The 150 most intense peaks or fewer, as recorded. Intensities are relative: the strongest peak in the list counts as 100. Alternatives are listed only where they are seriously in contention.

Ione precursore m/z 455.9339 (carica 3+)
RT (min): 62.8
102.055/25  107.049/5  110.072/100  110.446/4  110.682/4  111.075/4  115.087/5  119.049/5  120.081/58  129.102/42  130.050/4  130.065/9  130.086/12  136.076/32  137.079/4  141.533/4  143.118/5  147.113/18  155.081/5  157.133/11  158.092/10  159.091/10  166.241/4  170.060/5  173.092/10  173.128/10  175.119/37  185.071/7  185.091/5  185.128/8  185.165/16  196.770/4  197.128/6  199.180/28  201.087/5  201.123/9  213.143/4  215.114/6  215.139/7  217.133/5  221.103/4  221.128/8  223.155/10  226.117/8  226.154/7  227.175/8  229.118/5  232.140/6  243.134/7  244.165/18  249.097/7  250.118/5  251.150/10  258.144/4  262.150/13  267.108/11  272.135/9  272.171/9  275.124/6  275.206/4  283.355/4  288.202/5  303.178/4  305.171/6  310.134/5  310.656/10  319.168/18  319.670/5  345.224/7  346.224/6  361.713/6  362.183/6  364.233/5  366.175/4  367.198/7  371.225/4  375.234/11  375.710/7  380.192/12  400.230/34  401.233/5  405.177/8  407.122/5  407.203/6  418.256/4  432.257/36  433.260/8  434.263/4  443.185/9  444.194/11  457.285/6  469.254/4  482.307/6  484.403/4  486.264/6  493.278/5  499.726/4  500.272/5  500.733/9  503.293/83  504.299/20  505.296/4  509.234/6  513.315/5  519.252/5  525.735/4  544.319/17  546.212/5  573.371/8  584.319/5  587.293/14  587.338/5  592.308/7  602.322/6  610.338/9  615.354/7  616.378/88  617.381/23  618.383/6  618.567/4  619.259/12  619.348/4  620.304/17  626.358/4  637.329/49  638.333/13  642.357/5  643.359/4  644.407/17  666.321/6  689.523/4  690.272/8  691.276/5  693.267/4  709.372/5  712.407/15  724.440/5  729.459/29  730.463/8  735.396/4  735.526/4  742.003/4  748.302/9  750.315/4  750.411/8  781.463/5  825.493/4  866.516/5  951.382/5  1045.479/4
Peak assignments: 175.119 -> y1 +R; 232.140 -> y2 +G; 345.224 -> y3 +I; 432.257 -> y4 +S; 503.293 -> y5 +A; 616.378 -> y6 +L; 729.459 -> y7 +L; 866.516 -> y8 +H; 619.348 -> y11++ +ELE; 258.144 -> b2 +KE; 371.225 -> b3 +L; 500.272 -> b4 +E; 637.329 -> b5 +H; 319.168 -> b5++; 750.411 -> b6 +L; 375.710 -> b6++; 158.092 -> y1-NH3; 215.114 -> y2-NH3; 486.264 -> y5-NH3; 610.338 -> y11-H2O++; 620.304 -> b5-NH3; 310.656 -> b5-NH3++; 367.198 -> b6-NH3++; 587.338 -> b11-H2O++; 362.183 -> internal-LEH-H2O; 364.233 -> internal-HLL; 380.192 -> internal-LEH; 493.278 -> internal-LEHL; 509.234 -> internal-ELEH; 102.055 -> Imm-E; 110.072 -> Imm-H; 111.075 -> Imm-H isotope; 319.670 -> b5++ isotope; 433.260 -> y4 isotope; 434.263 -> y4 2nd isotope; 504.299 -> y5 isotope; 617.381 -> y6 isotope; 618.383 -> y6 2nd isotope; 638.333 -> b5 isotope; 730.463 -> y7 isotope
Proposed sequence: KELEHLLASIGR
How sure: 99%
Modifications: none
Calculated monoisotopic mass: 1364.7776 Da
Share of listed intensity explained: 44%
Bonds covered: 11 of 11
From protein: COMM domain-containing protein 3 (COMD3, E6ZII2)
Stretches of unproven order: none

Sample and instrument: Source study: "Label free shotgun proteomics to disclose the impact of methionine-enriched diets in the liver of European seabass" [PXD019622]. Source organism: Dicentrarchus labrax. The sample: material: liver; time: 85 days of feeding. Digestion enzyme: trypsin. The mass spectrometer was Q Exactive.